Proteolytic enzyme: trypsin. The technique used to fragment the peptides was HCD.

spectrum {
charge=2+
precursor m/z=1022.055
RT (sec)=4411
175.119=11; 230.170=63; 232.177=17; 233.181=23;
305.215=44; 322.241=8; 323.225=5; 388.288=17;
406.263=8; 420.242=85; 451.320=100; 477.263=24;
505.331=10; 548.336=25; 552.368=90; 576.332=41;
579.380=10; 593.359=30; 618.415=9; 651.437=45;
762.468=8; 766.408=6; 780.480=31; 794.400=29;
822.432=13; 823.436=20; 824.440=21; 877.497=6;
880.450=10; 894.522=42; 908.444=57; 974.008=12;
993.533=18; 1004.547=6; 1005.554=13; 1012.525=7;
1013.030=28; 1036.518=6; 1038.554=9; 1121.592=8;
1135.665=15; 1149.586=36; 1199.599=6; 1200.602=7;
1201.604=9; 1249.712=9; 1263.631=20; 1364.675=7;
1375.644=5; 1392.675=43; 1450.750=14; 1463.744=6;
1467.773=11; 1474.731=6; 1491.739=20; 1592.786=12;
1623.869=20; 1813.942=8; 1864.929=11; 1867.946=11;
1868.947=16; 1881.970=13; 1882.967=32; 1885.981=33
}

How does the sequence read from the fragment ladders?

For the precursor at m/z 1022.055 in charge state 2+, the neutral mass is 2042.095 Da.

For the y series, read from the C-terminus and start from water plus a proton (19.018):
y1 451.320: +432.302 = K(+304.21)
y2 552.368: +101.048 = T
y3 651.437: +99.069 = V
y4 780.480: +129.043 = E
y5 894.522: +114.042 = N
y7 1135.665: +241.143 = possibly L/I + Q (order not shown)
y8 1249.712: +114.047 = N
y 1467.773: +218.061 = possibly A + M(+15.99), or M + S (order not shown)
y 1623.869: +156.096 = possibly R, or G + V (order not shown)
Last y ion to whole peptide (MH+): 419.23 = D with the terminal +304.21

b ions in order from the N-terminus, measured from a proton (1.007):
b1 420.242: +419.235 = D with the terminal +304.21
b2 477.263: +57.021 = G
b3 576.332: +99.069 = V
b 794.400: +218.068 = possibly A + M(+15.99), or M + S (order not shown)
b 908.444: +114.044 = N
b 1149.586: +241.142 = possibly L/I + Q (order not shown)
b 1263.631: +114.045 = N
b 1392.675: +129.044 = E
b 1491.739: +99.064 = V
b 1592.786: +101.047 = T
Between the last b ion and the whole peptide (MH+ - H2O): 432.31 = K(+304.21)

These steps get as far as (+304.21)-DGV(218.068 Da)N(241.142 Da)NEVTK(+304.21), leaving the gaps open.

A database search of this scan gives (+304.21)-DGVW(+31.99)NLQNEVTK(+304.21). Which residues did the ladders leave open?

218.068 Da is W(+31.99), whose residues add up to 218.069.
241.142 Da is LQ, whose residues add up to 241.143.
The peptide's calculated mass is 2042.093 Da.

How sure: 90%
Labelled peaks: 451.320 y1+, 552.368 y2+, 420.242 b1+, 908.444 b5+, 651.437 y3+, 305.215 whole tag, 1392.675 b9+, 894.522 y5+, 576.332 b3+, 1149.586 b7+, 780.480 y4+, 794.400 b4+, 548.336 a3+, 477.263 b2+, 1263.631 b8+, 1623.869 y11+, 1491.739 b10+, 1135.665 y7+, 1450.750 y9-NH3+, 1005.554 y6-NH3+, 1592.786 b11+, 1467.773 y9+, 880.450 a5+, 1249.712 y8+, 1121.592 a7+, 762.468 y4-H2O+, 1364.675 a9+, 877.497 y5-NH3+, 766.408 a4+, 1463.744 a10+, 1375.644 b9-NH3+